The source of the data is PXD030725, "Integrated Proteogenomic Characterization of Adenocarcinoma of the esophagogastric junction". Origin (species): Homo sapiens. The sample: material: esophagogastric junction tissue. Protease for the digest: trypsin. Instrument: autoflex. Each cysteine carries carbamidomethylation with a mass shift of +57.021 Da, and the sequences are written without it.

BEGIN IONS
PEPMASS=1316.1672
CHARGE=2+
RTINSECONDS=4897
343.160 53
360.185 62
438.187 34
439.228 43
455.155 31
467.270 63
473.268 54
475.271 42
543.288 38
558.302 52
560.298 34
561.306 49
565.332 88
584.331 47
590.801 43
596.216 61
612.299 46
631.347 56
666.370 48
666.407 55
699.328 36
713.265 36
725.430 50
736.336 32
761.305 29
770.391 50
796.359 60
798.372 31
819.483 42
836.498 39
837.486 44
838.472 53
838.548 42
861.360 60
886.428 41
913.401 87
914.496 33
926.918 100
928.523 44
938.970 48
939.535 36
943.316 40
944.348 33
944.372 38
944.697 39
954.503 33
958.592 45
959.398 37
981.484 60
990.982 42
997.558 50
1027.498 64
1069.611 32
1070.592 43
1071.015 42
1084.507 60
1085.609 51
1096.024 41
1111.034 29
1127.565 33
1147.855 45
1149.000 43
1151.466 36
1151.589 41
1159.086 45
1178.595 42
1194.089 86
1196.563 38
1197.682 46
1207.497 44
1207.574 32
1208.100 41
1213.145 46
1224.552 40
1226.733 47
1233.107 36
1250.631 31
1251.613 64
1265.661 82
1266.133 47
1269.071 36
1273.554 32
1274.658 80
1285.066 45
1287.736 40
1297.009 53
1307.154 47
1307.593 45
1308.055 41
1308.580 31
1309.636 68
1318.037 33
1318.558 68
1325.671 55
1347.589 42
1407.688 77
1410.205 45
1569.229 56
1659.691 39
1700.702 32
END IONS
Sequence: TVPPAVTGITFLSGGQSEEEASINLN
Probability: 0.75
Runners-up: none of these [0.25]
Assignments:
y3-17: 343.160
y3: 360.185
y4: 473.268
y5: 560.298
b6: 565.332
y6: 631.347
b7: 666.370
b9: 836.498
b12: 1197.682
y12-17: 1273.554
prec-18^2+: 1307.154
y13: 1347.589